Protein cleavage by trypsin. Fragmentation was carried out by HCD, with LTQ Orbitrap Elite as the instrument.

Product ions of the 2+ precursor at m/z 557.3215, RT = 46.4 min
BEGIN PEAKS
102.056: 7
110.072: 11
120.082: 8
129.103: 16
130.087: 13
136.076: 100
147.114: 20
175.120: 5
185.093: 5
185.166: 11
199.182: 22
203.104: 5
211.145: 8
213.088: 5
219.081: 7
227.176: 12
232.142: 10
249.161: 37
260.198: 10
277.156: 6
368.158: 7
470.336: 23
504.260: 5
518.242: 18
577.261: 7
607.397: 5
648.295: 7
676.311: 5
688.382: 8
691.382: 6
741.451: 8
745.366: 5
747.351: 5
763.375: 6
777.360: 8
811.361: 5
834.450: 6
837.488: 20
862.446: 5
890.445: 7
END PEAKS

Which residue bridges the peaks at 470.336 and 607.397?
The interval measures 137.061 and matches histidine (H), residue mass 137.059.

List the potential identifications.
YLTEHPLIK (0.99)

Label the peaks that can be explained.
| m/z | ion |
|---|---|
| 136.076 | immonium Y |
| 249.161 | a2 |
| 470.336 | y4 |
| 199.182 | int. LI-28 |
| 147.114 | y1 |
| 837.488 | y7 |
| 129.103 | y1-18 |
| 130.087 | y1-17 |
| 227.176 | int. LI |
| 110.072 | immonium H |
| 260.198 | y2 |
| 211.145 | int. PL |
| 368.158 | int. TEH |
| 102.056 | immonium E |
| 277.156 | b2 |
| 607.397 | y5 |

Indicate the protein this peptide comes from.
Succinate-semialdehyde dehydrogenase (UGA2, Q59T88), residues 241 to 249.

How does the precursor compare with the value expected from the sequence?
The deviation from the calculated m/z of 557.3188 is +4.9 ppm.